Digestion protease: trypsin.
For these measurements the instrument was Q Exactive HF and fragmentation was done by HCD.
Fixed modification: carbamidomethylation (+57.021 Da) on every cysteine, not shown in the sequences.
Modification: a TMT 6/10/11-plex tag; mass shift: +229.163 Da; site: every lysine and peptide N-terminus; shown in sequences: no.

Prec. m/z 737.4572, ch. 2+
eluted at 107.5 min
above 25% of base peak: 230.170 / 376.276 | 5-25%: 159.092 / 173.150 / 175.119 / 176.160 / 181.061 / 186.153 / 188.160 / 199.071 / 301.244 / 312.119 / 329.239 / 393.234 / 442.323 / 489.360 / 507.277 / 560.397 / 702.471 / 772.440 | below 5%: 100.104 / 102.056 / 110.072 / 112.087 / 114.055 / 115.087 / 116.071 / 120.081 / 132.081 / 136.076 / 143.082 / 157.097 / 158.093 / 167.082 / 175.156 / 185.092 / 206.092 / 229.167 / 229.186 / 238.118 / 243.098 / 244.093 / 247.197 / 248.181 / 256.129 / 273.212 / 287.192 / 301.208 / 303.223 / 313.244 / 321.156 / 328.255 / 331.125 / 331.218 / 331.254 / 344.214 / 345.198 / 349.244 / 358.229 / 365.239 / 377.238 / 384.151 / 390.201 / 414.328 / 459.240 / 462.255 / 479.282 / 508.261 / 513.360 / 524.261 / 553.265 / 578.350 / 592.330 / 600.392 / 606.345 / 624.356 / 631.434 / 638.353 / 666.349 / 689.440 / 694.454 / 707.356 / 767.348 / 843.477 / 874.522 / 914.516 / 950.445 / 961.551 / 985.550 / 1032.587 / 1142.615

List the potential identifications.
VIASGDAAAIK
Posterior probability: 0.99

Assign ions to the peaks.
y1 +K 376.276; y2 +I 489.360; y3 +A 560.397; y4 +A 631.434; y5 +A 702.471; y7 +GD 874.522; y8 +S 961.551; y9 +A 1032.587; b1 +V 329.239; b2 +I 442.323; b3 +A 513.360; b4 +S 600.392; b6 +GD 772.440; b7 +A 843.477; b8 +A 914.516; b9 +A 985.550; a1 301.244; a2 414.328; internal GDA 244.093; internal ASGD 331.125; cleaved tag 230.170
Likely interfering peptide: FSQDNEWYR/2 at m/z 737.35, with y1 175.119; y3 524.261; b3 592.330; b4 707.356; y5 767.348; b6 950.445